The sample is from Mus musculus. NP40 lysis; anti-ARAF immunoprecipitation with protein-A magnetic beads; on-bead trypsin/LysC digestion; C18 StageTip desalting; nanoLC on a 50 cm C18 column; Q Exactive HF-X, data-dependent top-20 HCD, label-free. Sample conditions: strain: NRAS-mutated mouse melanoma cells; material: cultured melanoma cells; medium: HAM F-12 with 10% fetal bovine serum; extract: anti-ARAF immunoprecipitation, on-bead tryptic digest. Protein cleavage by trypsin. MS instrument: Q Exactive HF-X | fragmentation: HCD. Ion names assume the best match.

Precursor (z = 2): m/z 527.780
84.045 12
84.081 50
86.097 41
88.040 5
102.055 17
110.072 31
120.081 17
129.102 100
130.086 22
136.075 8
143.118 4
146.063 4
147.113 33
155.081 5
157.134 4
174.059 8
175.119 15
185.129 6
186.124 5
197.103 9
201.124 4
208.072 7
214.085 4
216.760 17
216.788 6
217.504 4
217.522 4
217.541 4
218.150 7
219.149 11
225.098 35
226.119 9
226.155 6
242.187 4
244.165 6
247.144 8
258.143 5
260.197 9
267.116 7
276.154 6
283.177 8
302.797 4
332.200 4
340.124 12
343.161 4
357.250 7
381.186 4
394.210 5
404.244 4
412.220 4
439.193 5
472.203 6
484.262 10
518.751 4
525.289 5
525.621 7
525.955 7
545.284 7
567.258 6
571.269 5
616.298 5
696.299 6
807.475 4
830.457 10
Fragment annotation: 129.10: y1-H2O; 84.08: Imm-K-NH3; 86.10: Imm-L/I; 225.10: b2; 147.11: y1; 110.07: Imm-H; 130.09: y1-NH3; 102.06: Imm-E; 340.12: b3; 84.05: Imm-E-H2O; 484.26: y8++; 830.46: y7; 260.20: y2; 197.10: a2; 567.26: b5; 472.20: int(DVQE); 696.30: b6; 439.19: b4; 88.04: Imm-D; 343.16: int(DVQ); 242.19: y2-H2O
Assignment: SHDVQEVLK, probability 99%
Calculated mass: 1053.5455 Da
Bonds covered: 8 of 8
From protein: RNA-binding protein 27 (Rbm27, Q5SFM8)
Measured neutral mass: 1053.545 Da
Order taken from the database: none